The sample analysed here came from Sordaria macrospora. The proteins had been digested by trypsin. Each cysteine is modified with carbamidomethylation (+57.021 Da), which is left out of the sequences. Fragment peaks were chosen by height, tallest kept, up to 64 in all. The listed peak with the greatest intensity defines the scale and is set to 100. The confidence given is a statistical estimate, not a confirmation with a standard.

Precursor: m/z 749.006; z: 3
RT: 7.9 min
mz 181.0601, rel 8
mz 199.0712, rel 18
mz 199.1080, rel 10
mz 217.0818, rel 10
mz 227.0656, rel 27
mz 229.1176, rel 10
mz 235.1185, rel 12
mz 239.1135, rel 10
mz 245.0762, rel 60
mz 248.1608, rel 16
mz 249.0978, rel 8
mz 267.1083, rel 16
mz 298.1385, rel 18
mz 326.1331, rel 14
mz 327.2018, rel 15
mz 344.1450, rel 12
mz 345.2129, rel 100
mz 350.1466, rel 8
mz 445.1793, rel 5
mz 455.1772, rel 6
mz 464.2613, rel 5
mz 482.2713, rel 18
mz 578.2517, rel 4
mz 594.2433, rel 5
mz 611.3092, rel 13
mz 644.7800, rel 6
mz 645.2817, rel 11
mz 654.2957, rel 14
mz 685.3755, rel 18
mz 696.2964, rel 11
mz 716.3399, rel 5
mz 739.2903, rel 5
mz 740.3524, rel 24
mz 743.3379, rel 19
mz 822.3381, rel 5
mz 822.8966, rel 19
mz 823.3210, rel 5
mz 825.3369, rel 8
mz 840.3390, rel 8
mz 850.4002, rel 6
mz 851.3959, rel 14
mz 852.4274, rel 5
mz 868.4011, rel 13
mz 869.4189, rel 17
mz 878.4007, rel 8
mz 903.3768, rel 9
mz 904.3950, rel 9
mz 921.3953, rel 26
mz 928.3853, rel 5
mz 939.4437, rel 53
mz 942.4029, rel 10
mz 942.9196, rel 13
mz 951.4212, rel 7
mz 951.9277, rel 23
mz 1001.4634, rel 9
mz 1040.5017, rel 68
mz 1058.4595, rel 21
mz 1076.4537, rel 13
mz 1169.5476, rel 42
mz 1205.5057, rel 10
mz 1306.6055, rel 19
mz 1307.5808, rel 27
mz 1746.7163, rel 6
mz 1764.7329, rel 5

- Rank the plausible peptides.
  {"EDVEEHTVHETAQEEHPTK": 0.99}

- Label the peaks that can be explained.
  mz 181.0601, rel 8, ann unassigned
mz 199.0712, rel 18, ann unassigned
mz 199.1080, rel 10, ann int PT
mz 217.0818, rel 10, ann a2
mz 227.0656, rel 27, ann b2-H2O
mz 229.1176, rel 10, ann int VE
mz 235.1185, rel 12, ann int HP
mz 239.1135, rel 10, ann int HT
mz 245.0762, rel 60, ann b2
mz 248.1608, rel 16, ann y2
mz 249.0978, rel 8, ann int EH-H2O
mz 267.1083, rel 16, ann int EH
mz 298.1385, rel 18, ann unassigned
mz 326.1331, rel 14, ann b3-H2O
mz 327.2018, rel 15, ann y3-H2O
mz 344.1450, rel 12, ann b3
mz 345.2129, rel 100, ann y3
mz 350.1466, rel 8, ann unassigned
mz 445.1793, rel 5, ann unassigned
mz 455.1772, rel 6, ann b4-H2O
mz 464.2613, rel 5, ann y4-H2O
mz 482.2713, rel 18, ann y4
mz 578.2517, rel 4, ann unassigned
mz 594.2433, rel 5, ann b10-H2O++
mz 611.3092, rel 13, ann y5
mz 644.7800, rel 6, ann b11-H2O++
mz 645.2817, rel 11, ann y11-NH3++
mz 654.2957, rel 14, ann unassigned
mz 685.3755, rel 18, ann unassigned
mz 696.2964, rel 11, ann unassigned
mz 716.3399, rel 5, ann unassigned
mz 739.2903, rel 5, ann b6
mz 740.3524, rel 24, ann y6
mz 743.3379, rel 19, ann prec-NH3+++
mz 822.3381, rel 5, ann b7-H2O
mz 822.8966, rel 19, ann unassigned
mz 823.3210, rel 5, ann unassigned
mz 825.3369, rel 8, ann unassigned
mz 840.3390, rel 8, ann b7
mz 850.4002, rel 6, ann y7-H2O
mz 851.3959, rel 14, ann y7-NH3
mz 852.4274, rel 5, ann unassigned
mz 868.4011, rel 13, ann y7
mz 869.4189, rel 17, ann unassigned
mz 878.4007, rel 8, ann y15-NH3++
mz 903.3768, rel 9, ann unassigned
mz 904.3950, rel 9, ann unassigned
mz 921.3953, rel 26, ann b8-H2O
mz 928.3853, rel 5, ann unassigned
mz 939.4437, rel 53, ann y8
mz 942.4029, rel 10, ann b16-NH3++
mz 942.9196, rel 13, ann y16-NH3++
mz 951.4212, rel 7, ann y16++
mz 951.9277, rel 23, ann unassigned
mz 1001.4634, rel 9, ann unassigned
mz 1040.5017, rel 68, ann y9
mz 1058.4595, rel 21, ann b9-H2O
mz 1076.4537, rel 13, ann b9
mz 1169.5476, rel 42, ann y10
mz 1205.5057, rel 10, ann b10
mz 1306.6055, rel 19, ann y11
mz 1307.5808, rel 27, ann unassigned
mz 1746.7163, rel 6, ann b15-NH3
mz 1764.7329, rel 5, ann unassigned

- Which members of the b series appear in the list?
  b2, b3, b6, b7, b9 and b10.

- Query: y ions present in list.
  y2, y3, y4, y5, y6, y7, y8, y9, y10, y11 and y16.